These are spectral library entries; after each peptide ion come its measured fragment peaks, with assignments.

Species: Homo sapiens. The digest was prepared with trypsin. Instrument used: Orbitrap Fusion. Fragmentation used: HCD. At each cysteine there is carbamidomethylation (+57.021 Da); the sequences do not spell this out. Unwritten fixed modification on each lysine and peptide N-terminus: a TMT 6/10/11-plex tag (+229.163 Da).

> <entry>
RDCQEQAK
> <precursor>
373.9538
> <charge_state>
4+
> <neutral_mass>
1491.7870
| ProductMz | height | Ion |
| ---: | ---: | ---: |
| 157.126 | 68 |  |
| 175.119 | 92 |  |
| 214.828 | 68 |  |
| 229.189 | 64 |  |
| 229.835 | 386 |  |
| 230.169 | 652 | cleaved tag |
| 242.506 | 62 |  |
| 248.181 | 184 |  |
| 251.152 | 149 | b2²⁺ |
| 251.838 | 58 |  |
| 257.841 | 189 |  |
| 280.218 | 117 |  |
| 285.663 | 58 |  |
| 294.217 | 99 |  |
| 300.855 | 90 |  |
| 317.170 | 51 |  |
| 331.168 | 109 | b3²⁺ |
| 335.736 | 85 |  |
| 339.680 | 168 |  |
| 344.248 | 450 |  |
| 344.745 | 119 |  |
| 346.230 | 88 |  |
| 376.274 | 999 | y1 |
| 381.199 | 324 |  |
| 386.258 | 149 |  |
| 386.683 | 209 | b4-NH3²⁺ |
| 395.196 | 297 | b4²⁺ |
| 399.761 | 92 |  |
| 400.257 | 328 |  |
| 428.200 | 119 |  |
| 445.721 | 324 |  |
| 447.311 | 269 | y2 |
| 450.712 | 65 | b5-H2O²⁺ |
| 450.780 | 58 |  |
| 459.718 | 212 | b5²⁺ |
| 463.307 | 400 |  |
| 464.781 | 85 |  |
| 468.230 | 325 |  |
| 523.749 | 69 | b6²⁺ |
| 558.346 | 61 | y3-NH3 |
ID confidence: confident